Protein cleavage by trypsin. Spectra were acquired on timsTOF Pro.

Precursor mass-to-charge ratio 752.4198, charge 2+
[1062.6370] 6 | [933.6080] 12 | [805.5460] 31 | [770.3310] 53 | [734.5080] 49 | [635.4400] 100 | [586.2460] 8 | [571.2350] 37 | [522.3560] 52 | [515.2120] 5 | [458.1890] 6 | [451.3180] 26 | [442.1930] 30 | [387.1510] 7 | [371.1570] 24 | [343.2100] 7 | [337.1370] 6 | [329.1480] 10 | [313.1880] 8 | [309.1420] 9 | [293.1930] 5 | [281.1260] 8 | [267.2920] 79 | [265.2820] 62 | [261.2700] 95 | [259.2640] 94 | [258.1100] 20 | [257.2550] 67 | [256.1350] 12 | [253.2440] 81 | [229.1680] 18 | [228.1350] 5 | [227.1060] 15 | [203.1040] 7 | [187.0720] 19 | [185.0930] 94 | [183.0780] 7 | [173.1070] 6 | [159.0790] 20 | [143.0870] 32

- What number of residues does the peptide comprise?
  12 residues in total.

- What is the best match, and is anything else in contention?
  (+42.01)-AAADAEQAVLAK(+304.21)
Chance of being right: 0.99
Other candidates: none found

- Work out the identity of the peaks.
  b2+ 185.09; internal-AD 187.07; a3+ 228.14; internal-EQ 258.11; internal-AEQ 329.15; b4+ 371.16; internal-ADAE 387.15; b5+ 442.19; y1+ 451.32; y2+ 522.36; b6+ 571.24; y3+ 635.44; y4+ 734.51; b8+ 770.33; y5+ 805.55; y6+ 933.61; y7+ 1062.64

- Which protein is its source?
  [histone H3]-lysine(9) N-methyltransferase (Ehmt1, A0A8C2QCS3), residues 16 to 27.